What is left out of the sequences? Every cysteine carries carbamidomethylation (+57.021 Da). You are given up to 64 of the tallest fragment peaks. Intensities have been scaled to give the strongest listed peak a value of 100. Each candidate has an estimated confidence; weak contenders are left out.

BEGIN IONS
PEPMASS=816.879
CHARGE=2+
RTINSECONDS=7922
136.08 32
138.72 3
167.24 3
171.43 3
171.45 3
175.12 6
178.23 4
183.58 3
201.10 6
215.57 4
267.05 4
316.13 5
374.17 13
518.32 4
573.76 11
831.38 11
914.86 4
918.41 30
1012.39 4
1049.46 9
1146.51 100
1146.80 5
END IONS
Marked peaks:
m/z 1146.51: y9+
m/z 136.08: imm. Y
m/z 918.41: y7+
m/z 374.17: b3+
m/z 831.38: y6+
m/z 573.76: y9++
m/z 175.12: y1+
m/z 316.13: int(PMS)
Interpretation: (pyro)-QVYLPMSYCYAVR, very high, 99%
Calculated monoisotopic mass: 1631.7476 Da
Matched intensity: 77%
Bond coverage: 5 of 12
Residues whose order the peaks leave open: Q1-Y3, P5-M6, Y8-V12

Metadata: Source species: Homo sapiens. The digest was prepared with trypsin. Spectrometer: Orbitrap Fusion Lumos.